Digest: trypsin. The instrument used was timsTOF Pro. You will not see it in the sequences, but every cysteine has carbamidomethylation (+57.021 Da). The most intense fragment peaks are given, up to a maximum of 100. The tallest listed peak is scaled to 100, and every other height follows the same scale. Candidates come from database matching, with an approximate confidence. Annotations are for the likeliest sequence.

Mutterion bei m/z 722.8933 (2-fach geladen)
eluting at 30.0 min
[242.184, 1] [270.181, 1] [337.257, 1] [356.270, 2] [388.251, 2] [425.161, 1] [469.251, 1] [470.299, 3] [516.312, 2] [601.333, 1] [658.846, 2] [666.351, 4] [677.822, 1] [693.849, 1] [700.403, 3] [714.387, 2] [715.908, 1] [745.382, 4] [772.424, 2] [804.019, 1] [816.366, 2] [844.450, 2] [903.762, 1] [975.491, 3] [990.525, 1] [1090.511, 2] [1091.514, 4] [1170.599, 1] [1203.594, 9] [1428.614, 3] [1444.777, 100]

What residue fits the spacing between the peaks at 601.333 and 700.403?
The residue mass of valine (V) is 99.068, which matches the gap of 99.070.

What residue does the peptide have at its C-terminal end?
That is lysine (K).

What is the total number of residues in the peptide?
Residues: 13.

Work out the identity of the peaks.
* 242.18 = b_2
* 337.26 = b_3-H2O
* 388.25 = y_4
* 470.30 = b_4
* 516.31 = y_5
* 601.33 = b_5
* 666.35 = y_12^2
* 700.40 = b_6
* 714.39 = p-NH3^2
* 745.38 = y_7
* 844.45 = y_8
* 975.49 = y_9
* 1090.51 = y_10
* 1170.60 = b_10
* 1203.59 = y_11
* 1444.78 = p

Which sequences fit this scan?
#1 LKIDMVNDQLAGK, probability 99%

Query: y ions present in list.
y4, y5, y7, y8, y9, y10, y11 and y12.

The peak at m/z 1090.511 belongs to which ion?
At m/z 1090.511 the ion is y_10, which denotes the last 10 residues (DMVNDQLAGK), charge 1+.